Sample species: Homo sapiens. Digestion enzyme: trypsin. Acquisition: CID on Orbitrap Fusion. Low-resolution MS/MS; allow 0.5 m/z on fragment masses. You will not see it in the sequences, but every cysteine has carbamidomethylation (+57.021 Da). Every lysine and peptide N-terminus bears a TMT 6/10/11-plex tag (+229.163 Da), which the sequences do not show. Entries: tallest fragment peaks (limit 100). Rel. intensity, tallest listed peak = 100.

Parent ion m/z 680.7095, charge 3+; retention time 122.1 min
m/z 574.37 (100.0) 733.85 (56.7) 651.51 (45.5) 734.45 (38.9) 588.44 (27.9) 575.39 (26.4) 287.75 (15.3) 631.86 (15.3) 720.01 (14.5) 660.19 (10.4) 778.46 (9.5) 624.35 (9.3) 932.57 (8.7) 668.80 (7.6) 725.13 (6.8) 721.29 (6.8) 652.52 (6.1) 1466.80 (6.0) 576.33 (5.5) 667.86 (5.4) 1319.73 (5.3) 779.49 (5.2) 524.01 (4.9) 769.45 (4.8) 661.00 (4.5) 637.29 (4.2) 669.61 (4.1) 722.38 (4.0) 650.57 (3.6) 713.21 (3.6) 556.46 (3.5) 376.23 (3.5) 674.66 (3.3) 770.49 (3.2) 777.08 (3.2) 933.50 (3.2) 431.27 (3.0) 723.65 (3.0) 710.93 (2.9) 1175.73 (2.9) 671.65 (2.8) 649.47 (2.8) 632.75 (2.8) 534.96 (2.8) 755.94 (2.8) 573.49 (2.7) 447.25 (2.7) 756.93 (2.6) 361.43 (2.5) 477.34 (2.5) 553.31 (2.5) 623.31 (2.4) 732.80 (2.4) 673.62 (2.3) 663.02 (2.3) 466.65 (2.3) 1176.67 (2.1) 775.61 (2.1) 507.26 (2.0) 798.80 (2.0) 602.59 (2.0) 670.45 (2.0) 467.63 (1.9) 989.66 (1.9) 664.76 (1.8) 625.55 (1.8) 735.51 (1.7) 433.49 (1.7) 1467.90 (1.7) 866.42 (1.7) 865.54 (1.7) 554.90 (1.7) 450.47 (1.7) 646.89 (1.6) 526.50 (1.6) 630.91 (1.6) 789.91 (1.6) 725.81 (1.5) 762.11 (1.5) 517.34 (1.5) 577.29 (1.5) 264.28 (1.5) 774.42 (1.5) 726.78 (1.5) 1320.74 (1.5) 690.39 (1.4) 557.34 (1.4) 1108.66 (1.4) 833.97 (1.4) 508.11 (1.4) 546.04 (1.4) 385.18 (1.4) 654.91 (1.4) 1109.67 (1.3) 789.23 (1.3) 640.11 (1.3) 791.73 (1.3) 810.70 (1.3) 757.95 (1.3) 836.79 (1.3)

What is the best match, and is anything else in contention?
GIQQLYGGESGFPTK (confidence 99%)

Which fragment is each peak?
- 287.75: y3 2+
- 376.23: y1
- 477.34: y2
- 524.01: b8 2+
- 574.37: y3
- 575.39: y3 isotope
- 588.44: b9 2+
- 631.86: b10 2+
- 651.51: b11-H2O 2+
- 660.19: b11 2+
- 721.29: y4
- 722.38: y4 isotope
- 733.85: b12 2+
- 769.45: b5
- 778.46: y5
- 779.49: y5 isotope
- 932.57: b6
- 933.50: b6 isotope
- 1175.73: b9
- 1176.67: b9 isotope
- 1319.73: b11
- 1320.74: b11 isotope
- 1466.80: b12
- 1467.90: b12 isotope